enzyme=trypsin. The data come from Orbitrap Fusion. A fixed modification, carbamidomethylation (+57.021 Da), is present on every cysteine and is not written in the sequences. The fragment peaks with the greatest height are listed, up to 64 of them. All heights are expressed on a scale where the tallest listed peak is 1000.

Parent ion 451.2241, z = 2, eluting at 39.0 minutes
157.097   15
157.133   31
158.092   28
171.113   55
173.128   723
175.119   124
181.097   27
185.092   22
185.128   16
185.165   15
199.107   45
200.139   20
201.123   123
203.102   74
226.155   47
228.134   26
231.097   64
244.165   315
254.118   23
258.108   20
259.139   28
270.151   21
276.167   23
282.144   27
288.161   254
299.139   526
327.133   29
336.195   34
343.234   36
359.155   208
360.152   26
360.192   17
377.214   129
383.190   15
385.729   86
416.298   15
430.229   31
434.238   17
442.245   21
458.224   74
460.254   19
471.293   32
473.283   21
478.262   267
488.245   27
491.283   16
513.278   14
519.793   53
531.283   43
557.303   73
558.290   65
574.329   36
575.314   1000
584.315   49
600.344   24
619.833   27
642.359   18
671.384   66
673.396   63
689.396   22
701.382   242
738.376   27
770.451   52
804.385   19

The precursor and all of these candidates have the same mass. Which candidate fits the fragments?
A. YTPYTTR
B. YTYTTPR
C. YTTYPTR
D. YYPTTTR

Best fit: D

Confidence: 99%
Peak identities: 175.119 [y1], 276.167 [y2], 377.214 [y3], 478.262 [y4], 575.314 [y5], 288.161 [y5^2], 738.376 [y6], 327.133 [b2], 158.092 [y1-17], 259.139 [y2-17], 360.192 [y3-17], 460.254 [y4-18], 557.303 [y5-18], 558.290 [y5-17], 299.139 [a2], 171.113 [int PT-28], 181.097 [int PT-18], 185.092 [int TT-18], 199.107 [int PT], 203.102 [int TT]